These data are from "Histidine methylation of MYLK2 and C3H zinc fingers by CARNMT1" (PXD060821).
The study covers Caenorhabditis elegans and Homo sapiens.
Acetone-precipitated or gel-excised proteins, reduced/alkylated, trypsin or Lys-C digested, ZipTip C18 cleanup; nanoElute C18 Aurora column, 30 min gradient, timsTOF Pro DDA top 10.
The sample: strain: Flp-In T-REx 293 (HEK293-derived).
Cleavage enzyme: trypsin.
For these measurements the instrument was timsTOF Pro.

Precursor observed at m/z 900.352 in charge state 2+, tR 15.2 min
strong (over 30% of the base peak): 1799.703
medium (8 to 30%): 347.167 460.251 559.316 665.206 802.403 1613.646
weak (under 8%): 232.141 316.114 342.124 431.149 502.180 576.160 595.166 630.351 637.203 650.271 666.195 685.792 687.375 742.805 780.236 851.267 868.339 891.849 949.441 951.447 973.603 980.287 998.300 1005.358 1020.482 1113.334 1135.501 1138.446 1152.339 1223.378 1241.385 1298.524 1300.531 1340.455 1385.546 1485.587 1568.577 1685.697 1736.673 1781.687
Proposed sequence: DAEDAM[+31.9898]DAM[+15.9949]DGAVLDGR, probability 90%
Share of listed intensity explained: 87% | Observed mass: 1798.689 Da | Order not shown by the fragments: D1-A2, G16-R17
Marked peaks: 232.141 -> y2, 316.114 -> b3, 347.167 -> y3, 431.149 -> b4, 460.251 -> y4, 502.180 -> b5, 559.316 -> y5, 630.351 -> y6, 665.206 -> b6, 687.375 -> y7, 742.805 -> y14^2, 780.236 -> b7, 802.403 -> y8, 851.267 -> b8, 891.849 -> parent-NH3^2, 949.441 -> y9, 980.287 -> b9-H2O, 998.300 -> b9, 1020.482 -> y10, 1113.334 -> b10, 1135.501 -> y11, 1152.339 -> b11-H2O, 1223.378 -> b12-H2O, 1241.385 -> b12, 1298.524 -> y12, 1340.455 -> b13, 1568.577 -> b15, 1613.646 -> y15, 1799.703 -> parent